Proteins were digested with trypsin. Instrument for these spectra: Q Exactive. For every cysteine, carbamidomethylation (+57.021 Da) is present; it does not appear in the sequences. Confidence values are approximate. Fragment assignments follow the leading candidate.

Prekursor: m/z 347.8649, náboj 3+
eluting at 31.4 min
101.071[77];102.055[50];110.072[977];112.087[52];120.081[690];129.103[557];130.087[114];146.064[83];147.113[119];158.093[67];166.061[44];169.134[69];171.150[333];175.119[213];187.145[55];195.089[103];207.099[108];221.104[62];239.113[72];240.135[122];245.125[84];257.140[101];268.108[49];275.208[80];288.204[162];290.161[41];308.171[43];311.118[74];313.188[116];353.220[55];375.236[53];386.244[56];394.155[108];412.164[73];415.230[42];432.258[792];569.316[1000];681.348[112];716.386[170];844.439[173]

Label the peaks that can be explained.
y1	147.113
y2	275.208
b2	311.118
b3	412.164
y1-H2O	129.103
y1-NH3	130.087
y3-H2O	386.244
b3-H2O	394.155
a1	146.064
Imm-E	102.055
Imm-H	110.072

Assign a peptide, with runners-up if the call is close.
[Acetyl]-MHTILEKK (0.95)
Apparently also in the isolation window: VVGAFHGLSR/3 at m/z 348.20, with y1 175.119, y3 375.236, y4 432.258, y5 569.316, y6 716.386, y8 844.439